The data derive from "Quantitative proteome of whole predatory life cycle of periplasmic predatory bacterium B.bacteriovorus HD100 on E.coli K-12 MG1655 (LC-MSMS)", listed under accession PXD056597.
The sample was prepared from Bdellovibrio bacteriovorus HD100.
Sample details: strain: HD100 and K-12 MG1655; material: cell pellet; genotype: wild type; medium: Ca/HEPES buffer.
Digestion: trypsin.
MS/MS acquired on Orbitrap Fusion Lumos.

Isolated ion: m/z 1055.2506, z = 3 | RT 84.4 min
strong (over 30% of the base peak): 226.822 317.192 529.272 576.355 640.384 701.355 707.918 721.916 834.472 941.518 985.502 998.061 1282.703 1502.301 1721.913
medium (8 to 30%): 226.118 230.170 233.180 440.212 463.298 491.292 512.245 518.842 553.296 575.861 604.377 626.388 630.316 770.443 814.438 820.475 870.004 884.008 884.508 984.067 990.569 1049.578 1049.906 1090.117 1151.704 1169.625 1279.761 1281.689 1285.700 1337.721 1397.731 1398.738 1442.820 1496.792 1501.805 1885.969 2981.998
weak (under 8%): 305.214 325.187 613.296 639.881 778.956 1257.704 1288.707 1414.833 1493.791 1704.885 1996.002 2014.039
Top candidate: (tmtpro)-WLK(tmtpro)DQYPQVDLIAGNLATPDAAR
Confidence: 99%
Molecular formula: C131[13C]14H229N33[15N]4O41
Mass error: -0.7 ppm
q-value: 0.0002
Source protein: Guanosine monophosphate reductase (B9G79_10140, A0A1Z3N8V4)
Protein positions: 143-165
Annotation: y_3 (317.192), y_5 (529.272), y_6 (630.316), y_7 (701.355), y_8 (814.438), y_10 (985.502), y_12 (1169.625), y_13 (1282.703), y_14 (1397.731), y_15 (1496.792), y_17 (1721.913), b_1 (491.292), b_2 (604.377), b_3(2+) (518.842), b_4 (1151.704), b_4(2+) (576.355), b_5 (1279.761), b_5(2+) (640.384), b_6 (1442.820), b_6(2+) (721.916), b_7(2+) (770.443), b_8(2+) (834.472), b_9(2+) (884.008), b_10(2+) (941.518), b_11(2+) (998.061), b_13(2+) (1090.117), y_5-NH3 (512.245), y_6-NH3 (613.296), y_17-NH3 (1704.885), y_19-NH3 (1996.002), a_1 (463.298), a_6 (1414.833), p-NH3(3+) (1049.578), internal PQ (226.118), internal PQV (325.187), internal PQVD (440.212), internal PQVDL (553.296), tag ion (305.214), b_9(2+) M+1 (884.508), p-NH3(3+) M+1 (1049.906), y_14 M+1 (1398.738)